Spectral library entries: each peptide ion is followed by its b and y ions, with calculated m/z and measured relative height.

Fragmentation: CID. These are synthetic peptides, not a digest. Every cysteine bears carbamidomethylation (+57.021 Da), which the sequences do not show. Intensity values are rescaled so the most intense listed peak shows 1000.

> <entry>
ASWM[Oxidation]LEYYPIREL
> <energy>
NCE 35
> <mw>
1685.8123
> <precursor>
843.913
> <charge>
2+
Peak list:
417.246 ... 130 (y3)
492.191 ... 30 (b4)
530.330 ... 20 (y4)
541.779 ... 20 (y8 2+)
605.275 ... 40 (b5)
627.382 ... 1000 (y5)
713.845 ... 60 (b11 2+)
734.318 ... 80 (b6)
764.879 ... 170 (y11 2+)
778.366 ... 200 (b12 2+)
790.446 ... 400 (y6)
808.395 ... 40 (y12 2+)
897.381 ... 170 (b7)
953.509 ... 240 (y7)
1060.444 ... 430 (b8)
1082.552 ... 180 (y8)
1195.636 ... 100 (y9)
1270.581 ... 110 (b10)
1342.671 ... 30 (y10)
1426.682 ... 40 (b11)

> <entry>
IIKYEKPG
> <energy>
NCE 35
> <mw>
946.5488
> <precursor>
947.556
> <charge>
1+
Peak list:
301.187 ... 10 (y3)
355.270 ... 40 (b3)
518.334 ... 220 (b4)
593.293 ... 40 (y5)
647.376 ... 510 (b5)
721.388 ... 50 (y6)
775.471 ... 1000 (b6)
872.524 ... 40 (b7)

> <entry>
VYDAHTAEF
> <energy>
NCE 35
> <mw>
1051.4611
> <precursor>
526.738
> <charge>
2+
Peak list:
166.086 ... 240 (y1)
263.139 ... 220 (b2)
295.129 ... 50 (y2)
344.158 ... 10 (b6 2+)
366.166 ... 20 (y3)
378.166 ... 60 (b3)
379.677 ... 30 (b7 2+)
395.672 ... 10 (y7 2+)
444.198 ... 290 (b8 2+)
449.203 ... 20 (b4)
467.214 ... 60 (y4)
477.204 ... 60 (y8 2+)
586.262 ... 80 (b5)
604.273 ... 40 (y5)
675.310 ... 90 (y6)
687.310 ... 30 (b6)
758.347 ... 260 (b7)
790.337 ... 980 (y7)
887.389 ... 1000 (b8)
953.400 ... 130 (y8)

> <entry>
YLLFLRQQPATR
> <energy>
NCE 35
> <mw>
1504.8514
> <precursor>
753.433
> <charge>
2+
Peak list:
276.167 ... 70 (y2)
277.155 ... 400 (b2)
347.204 ... 20 (y3)
350.690 ... 30 (y6 2+)
390.239 ... 190 (b3)
428.741 ... 30 (y7 2+)
444.257 ... 650 (y4)
467.779 ... 30 (b7 2+)
485.283 ... 40 (y8 2+)
531.808 ... 30 (b8 2+)
537.307 ... 130 (b4)
558.817 ... 140 (y9 2+)
572.315 ... 240 (y5)
580.335 ... 40 (b9 2+)
615.359 ... 210 (y10 2+)
650.391 ... 70 (b5)
666.377 ... 40 (b11 2+)
671.901 ... 110 (y11 2+)
700.374 ... 750 (y6)
806.492 ... 340 (b6)
856.475 ... 30 (y7)
934.551 ... 220 (b7)
969.559 ... 30 (y8)
1062.609 ... 1000 (b8)
1116.627 ... 30 (y9)
1159.662 ... 10 (b9)
1229.711 ... 20 (y10)
1230.699 ... 210 (b10)
1331.747 ... 360 (b11)

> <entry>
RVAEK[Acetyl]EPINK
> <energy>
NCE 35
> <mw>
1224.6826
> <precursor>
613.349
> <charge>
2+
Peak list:
256.177 ... 10 (b2)
261.156 ... 230 (y2)
300.671 ... 10 (y5 2+)
313.685 ... 10 (b5 2+)
327.214 ... 30 (b3)
374.240 ... 20 (y3)
378.206 ... 20 (b6 2+)
426.732 ... 70 (b7 2+)
456.257 ... 170 (b4)
471.293 ... 510 (y4)
483.274 ... 20 (b8 2+)
540.296 ... 20 (b9 2+)
600.335 ... 20 (y5)
626.362 ... 140 (b5)
755.405 ... 1000 (b6)
770.441 ... 100 (y6)
852.457 ... 20 (b7)
899.483 ... 10 (y7)
965.541 ... 710 (b8)
970.520 ... 10 (y8)
1069.589 ... 30 (y9)
1079.584 ... 220 (b9)